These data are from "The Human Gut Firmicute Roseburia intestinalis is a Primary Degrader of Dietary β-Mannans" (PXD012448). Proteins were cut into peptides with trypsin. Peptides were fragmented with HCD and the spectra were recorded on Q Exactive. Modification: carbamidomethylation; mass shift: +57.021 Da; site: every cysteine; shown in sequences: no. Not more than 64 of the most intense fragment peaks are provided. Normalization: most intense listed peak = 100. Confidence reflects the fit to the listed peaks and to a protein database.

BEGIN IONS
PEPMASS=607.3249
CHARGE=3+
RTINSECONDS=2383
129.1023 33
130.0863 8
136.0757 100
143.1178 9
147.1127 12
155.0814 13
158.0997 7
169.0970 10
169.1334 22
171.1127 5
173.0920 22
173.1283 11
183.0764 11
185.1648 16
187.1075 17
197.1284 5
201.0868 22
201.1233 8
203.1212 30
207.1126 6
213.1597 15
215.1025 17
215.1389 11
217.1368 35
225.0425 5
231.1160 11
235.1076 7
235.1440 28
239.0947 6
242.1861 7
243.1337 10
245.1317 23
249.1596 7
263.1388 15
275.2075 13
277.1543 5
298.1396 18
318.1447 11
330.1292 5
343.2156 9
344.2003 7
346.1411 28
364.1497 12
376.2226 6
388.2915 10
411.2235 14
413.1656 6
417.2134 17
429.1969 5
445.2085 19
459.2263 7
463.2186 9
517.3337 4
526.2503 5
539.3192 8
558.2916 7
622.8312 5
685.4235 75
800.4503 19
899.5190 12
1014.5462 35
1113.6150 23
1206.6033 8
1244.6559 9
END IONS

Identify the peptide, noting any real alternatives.
EAYVIMVDVDPAELKK
Match probability: 0.99
Close rivals: none

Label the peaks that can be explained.
136.0757 [immonium Y], 685.4235 [y6], 1014.5462 [y9], 217.1368 [internal-IM-28], 129.1023 [y1-18], 203.1212 [internal-MV-28], 346.1411 [b3-18], 235.1440 [internal-YV-28], 245.1317 [internal-IM], 1113.6150 [y10], 201.0868 [b2], 173.0920 [a2], 800.4503 [y7], 445.2085 [b4-18], 298.1396 [internal-PAE], 215.1025 [internal-VD], 187.1075 [internal-VD-28], 185.1648 [internal-VI-28], 213.1597 [internal-VI], 263.1388 [internal-YV], 411.2235 [internal-PAEL], 275.2075 [y2], 899.5190 [y8], 364.1497 [b3], 147.1127 [y1], 183.0764 [b2-18], 215.1389 [internal-EL-28], 231.1160 [internal-MV], 243.1337 [internal-EL], 388.2915 [y3], 169.0970 [internal-PA], 343.2156 [y6^2+], 1244.6559 [y11], 463.2186 [b4], 539.3192 [internal-PAELK], 130.0863 [y1-17], 459.2263 [internal-IMVD], 242.1861 [internal-LK], 344.2003 [internal-VIM], 235.1076 [internal-AY], 558.2916 [b5-18], 207.1126 [internal-AY-28], 376.2226 [internal-YVI], 413.1656 [internal-DPAE], 622.8312 [y11^2+], 330.1292 [internal-DVD], 429.1969 [internal-VDVD], 517.3337 [y4]

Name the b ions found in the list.
b2, b3 and b4.

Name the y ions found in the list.
y1, y2, y3, y4, y6, y7, y8, y9, y10 and y11.